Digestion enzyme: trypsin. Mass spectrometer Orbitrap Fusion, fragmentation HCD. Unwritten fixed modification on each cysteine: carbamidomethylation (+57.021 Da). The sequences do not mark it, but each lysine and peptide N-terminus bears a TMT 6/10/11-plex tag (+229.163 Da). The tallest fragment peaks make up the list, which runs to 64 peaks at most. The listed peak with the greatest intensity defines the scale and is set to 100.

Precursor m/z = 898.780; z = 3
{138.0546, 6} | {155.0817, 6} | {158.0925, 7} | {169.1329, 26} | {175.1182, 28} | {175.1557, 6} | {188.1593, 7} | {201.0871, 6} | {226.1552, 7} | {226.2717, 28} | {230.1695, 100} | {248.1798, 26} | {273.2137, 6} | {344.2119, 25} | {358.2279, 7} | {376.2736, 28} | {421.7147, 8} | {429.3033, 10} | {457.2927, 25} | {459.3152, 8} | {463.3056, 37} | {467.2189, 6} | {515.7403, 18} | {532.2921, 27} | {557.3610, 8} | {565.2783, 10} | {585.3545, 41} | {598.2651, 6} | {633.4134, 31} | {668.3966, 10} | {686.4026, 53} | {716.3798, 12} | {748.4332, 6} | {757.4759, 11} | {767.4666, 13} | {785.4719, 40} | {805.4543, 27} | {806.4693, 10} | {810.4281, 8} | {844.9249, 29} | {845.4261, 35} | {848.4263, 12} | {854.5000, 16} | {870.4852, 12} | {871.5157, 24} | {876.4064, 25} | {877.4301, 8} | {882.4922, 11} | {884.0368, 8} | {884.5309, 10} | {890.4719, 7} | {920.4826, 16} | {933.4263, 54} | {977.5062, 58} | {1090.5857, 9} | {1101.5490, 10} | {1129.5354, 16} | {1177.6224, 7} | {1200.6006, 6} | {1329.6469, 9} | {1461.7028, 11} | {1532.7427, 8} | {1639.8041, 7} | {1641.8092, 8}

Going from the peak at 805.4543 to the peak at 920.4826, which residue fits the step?
Gap 115.0283: asparagine (N) with deamidation, residue mass 115.0269.

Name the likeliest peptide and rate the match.
* QSSPSCGPVAETSSIGN(deam)GDGISK	99%

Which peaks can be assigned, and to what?
230.1695 -> whole tag | 358.2279 -> b1 | 376.2736 -> y1 | 463.3056 -> y2 | 532.2921 -> b3 | 598.2651 -> int. PSCGPV | 633.4134 -> y4 | 716.3798 -> b5 | 748.4332 -> y5 | 805.4543 -> y6 | 876.4064 -> b6 | 920.4826 -> y7 | 933.4263 -> b7 | 977.5062 -> y8 | 1090.5857 -> y9 | 1101.5490 -> a9 | 1129.5354 -> b9 | 1177.6224 -> y10 | 1200.6006 -> b10 | 1329.6469 -> b11

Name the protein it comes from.
Mitogen-activated protein kinase kinase kinase kinase 5 (MAP4K5, Q9Y4K4), residues 432 to 454.

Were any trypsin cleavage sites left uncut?
Missed sites: 0.

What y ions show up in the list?
y1, y2, y4, y5, y6, y7, y8, y9 and y10.